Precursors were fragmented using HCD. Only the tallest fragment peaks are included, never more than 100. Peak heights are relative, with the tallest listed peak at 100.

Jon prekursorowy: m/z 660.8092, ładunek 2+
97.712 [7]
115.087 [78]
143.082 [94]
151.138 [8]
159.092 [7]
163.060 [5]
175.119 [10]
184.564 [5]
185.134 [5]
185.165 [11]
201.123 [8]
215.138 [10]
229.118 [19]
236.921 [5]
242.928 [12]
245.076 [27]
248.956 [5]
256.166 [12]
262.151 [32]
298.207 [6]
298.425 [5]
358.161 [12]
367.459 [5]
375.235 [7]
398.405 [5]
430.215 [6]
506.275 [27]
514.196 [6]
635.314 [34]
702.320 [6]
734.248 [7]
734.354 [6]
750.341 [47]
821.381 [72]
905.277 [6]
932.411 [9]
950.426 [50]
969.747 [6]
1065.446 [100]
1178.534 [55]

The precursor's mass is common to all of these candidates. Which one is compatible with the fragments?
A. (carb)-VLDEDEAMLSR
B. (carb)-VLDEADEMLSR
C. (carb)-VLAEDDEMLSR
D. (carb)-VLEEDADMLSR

The peptide is (carb)-VLDEADEMLSR (B). The counts of b and y ions that match are 10 for A, 12 for B, 10 for C and 8 for D.

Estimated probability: 99%
Explained peaks: a1+ = 115.09 | b1+ = 143.08 | y1+ = 175.12 | int. LS = 201.12 | int. LD = 229.12 | int. DE = 245.08 | b2+ = 256.17 | y2+ = 262.15 | int. LDE = 358.16 | y3+ = 375.24 | y4+ = 506.28 | y5+ = 635.31 | y6+ = 750.34 | y7+ = 821.38 | y8-H2O+ = 932.41 | y8+ = 950.43 | y9+ = 1065.45 | y10+ = 1178.53